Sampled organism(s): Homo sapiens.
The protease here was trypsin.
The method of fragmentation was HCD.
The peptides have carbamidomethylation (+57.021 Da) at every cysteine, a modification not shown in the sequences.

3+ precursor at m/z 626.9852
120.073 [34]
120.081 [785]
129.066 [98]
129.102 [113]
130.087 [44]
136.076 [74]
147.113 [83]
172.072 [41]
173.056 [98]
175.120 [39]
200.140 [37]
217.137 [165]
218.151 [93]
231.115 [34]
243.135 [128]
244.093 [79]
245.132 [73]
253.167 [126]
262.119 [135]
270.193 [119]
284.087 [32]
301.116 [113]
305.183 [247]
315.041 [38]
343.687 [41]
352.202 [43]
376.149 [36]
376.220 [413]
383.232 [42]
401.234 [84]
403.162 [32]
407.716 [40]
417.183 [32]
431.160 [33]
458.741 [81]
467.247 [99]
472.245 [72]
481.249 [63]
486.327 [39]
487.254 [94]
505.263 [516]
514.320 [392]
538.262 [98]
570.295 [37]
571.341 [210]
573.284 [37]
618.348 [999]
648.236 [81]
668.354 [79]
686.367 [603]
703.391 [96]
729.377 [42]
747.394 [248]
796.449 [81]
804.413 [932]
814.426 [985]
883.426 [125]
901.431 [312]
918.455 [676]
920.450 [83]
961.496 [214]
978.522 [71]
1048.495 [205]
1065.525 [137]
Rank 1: LRMLGDQFNGELEASAK (prob. 0.99)
Mods: none
Elemental formula: C80H131N23O27S
Error: +1.7 ppm
Bonds covered: 16 of 16
Source protein: Bcl-2-like protein 15 (BCL2L15, Q5TBC7)
Protein positions: 57-73
Protein's organism: Homo sapiens
Observed mass: 1877.934 Da
Order not fixed by the main ion series: none
Peak labels:
120.073 [34] unassigned
120.081 [785] immonium F
129.066 [98] unassigned
129.102 [113] y1-H2O
130.087 [44] y1-NH3
136.076 [74] unassigned
147.113 [83] y1
172.072 [41] internal NG
173.056 [98] internal GD
175.120 [39] unassigned
200.140 [37] y2-H2O
217.137 [165] internal ML-CO
218.151 [93] y2
231.115 [34] unassigned
243.135 [128] internal EL
244.093 [79] internal DQ
245.132 [73] internal ML
253.167 [126] b2-NH3
262.119 [135] internal FN
270.193 [119] b2
284.087 [32] unassigned
301.116 [113] internal GDQ
305.183 [247] y3
315.041 [38] unassigned
343.687 [41] b6^2+
352.202 [43] unassigned
376.149 [36] unassigned
376.220 [413] y4
383.232 [42] unassigned
401.234 [84] b3
403.162 [32] unassigned
407.716 [40] b7^2+
417.183 [32] internal MLGD
431.160 [33] unassigned
458.741 [81] unassigned
467.247 [99] unassigned
472.245 [72] b8-H2O^2+
481.249 [63] b8^2+
486.327 [39] a4
487.254 [94] y5-H2O
505.263 [516] y5
514.320 [392] b4
538.262 [98] unassigned
570.295 [37] unassigned
571.341 [210] b5
573.284 [37] unassigned
618.348 [999] y6
648.236 [81] unassigned
668.354 [79] b6-H2O
686.367 [603] b6
703.391 [96] unassigned
729.377 [42] y7-H2O
747.394 [248] y7
796.449 [81] unassigned
804.413 [932] y8
814.426 [985] b7
883.426 [125] y16^2+
901.431 [312] y9-NH3
918.455 [676] y9
920.450 [83] unassigned
961.496 [214] b8
978.522 [71] unassigned
1048.495 [205] y10-NH3
1065.525 [137] y10